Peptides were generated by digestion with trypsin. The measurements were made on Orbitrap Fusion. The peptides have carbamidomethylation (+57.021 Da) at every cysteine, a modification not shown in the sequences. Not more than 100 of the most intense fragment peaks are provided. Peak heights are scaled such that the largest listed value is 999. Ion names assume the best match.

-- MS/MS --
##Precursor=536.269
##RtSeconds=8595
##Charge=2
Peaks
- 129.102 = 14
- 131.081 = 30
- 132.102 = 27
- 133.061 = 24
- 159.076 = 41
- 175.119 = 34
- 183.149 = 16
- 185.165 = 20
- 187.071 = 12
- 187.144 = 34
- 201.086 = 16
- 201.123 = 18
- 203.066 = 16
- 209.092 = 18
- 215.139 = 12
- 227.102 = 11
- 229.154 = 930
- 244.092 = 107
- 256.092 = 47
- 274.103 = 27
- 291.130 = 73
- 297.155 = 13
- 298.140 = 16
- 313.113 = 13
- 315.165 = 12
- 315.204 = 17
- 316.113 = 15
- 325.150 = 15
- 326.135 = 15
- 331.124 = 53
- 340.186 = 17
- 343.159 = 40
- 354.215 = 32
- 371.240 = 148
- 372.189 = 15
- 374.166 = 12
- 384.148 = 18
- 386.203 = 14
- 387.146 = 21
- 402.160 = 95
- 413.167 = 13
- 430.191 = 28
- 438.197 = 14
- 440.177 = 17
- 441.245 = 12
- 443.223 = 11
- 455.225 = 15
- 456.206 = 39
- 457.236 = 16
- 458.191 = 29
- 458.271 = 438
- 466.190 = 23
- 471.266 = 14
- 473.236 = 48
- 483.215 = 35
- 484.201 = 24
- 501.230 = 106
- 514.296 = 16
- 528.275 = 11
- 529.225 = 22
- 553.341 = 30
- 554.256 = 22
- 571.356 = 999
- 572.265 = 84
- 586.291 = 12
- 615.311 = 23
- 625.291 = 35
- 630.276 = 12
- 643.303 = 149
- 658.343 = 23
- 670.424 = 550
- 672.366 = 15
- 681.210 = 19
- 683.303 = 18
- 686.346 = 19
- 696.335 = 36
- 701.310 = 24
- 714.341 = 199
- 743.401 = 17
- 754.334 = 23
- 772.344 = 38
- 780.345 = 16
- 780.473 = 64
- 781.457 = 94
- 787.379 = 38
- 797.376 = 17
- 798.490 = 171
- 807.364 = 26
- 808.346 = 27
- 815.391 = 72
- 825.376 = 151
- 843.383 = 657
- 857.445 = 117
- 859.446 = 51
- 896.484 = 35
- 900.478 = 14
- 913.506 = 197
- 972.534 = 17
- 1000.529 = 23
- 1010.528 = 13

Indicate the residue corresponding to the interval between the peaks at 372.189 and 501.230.
Taking the difference yields 129.041, in agreement with glutamate (E), residue mass 129.043.

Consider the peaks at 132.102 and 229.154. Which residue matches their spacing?
With a residue mass of 97.053, proline (P) matches the gap of 97.052.

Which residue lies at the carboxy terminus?
Leucine or isoleucine (L/I)

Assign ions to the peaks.
y1 132.102
y2 229.154
KGE-H2O internal 297.155
AEP internal 298.140
KGE internal 315.165
GEE internal 316.113
y3-H2O 340.186
EAAA internal 343.159
b4 372.189
a5 473.236
b5-H2O 483.215
b5-NH3 484.201
b5 501.230
b6-H2O 554.256
b6 572.265
a7 615.311
b7-H2O 625.291
b7 643.303
a8 686.346
b8-H2O 696.335
b8 714.341
a9 815.391
b9-H2O 825.376
b9 843.383

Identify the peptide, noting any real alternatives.
1. GKGEEAAAEPL - very likely, 95%